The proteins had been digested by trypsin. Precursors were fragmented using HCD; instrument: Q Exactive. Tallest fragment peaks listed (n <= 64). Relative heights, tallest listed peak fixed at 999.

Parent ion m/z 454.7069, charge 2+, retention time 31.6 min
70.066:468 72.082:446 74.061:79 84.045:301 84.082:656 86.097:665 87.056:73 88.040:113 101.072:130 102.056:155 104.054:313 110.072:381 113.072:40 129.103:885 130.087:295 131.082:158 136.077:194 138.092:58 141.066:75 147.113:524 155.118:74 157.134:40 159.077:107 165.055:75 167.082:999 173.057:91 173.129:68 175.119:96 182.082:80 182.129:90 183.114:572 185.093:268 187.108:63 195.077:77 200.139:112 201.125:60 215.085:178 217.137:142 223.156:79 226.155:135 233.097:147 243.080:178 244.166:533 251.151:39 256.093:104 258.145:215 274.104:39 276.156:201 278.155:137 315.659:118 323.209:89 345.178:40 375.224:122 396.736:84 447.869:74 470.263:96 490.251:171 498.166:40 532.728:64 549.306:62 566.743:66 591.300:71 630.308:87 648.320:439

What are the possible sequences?
EMGTDVEK - secure

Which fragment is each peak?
[(72.082, "Imm-V"), (74.061, "Imm-T"), (84.045, "Imm-E-H2O"), (84.082, "Imm-K-NH3"), (88.040, "Imm-D"), (102.056, "a1+"), (104.054, "Imm-M"), (129.103, "y1-H2O+"), (130.087, "y1-NH3+"), (147.113, "y1+"), (233.097, "a2+"), (243.080, "b2-H2O+"), (256.093, "GTD-H2O internal"), (258.145, "y2-H2O+"), (274.104, "GTD internal"), (276.156, "y2+"), (315.659, "y6-H2O++"), (375.224, "y3+"), (490.251, "y4+"), (591.300, "y5+"), (630.308, "y6-H2O+"), (648.320, "y6+")]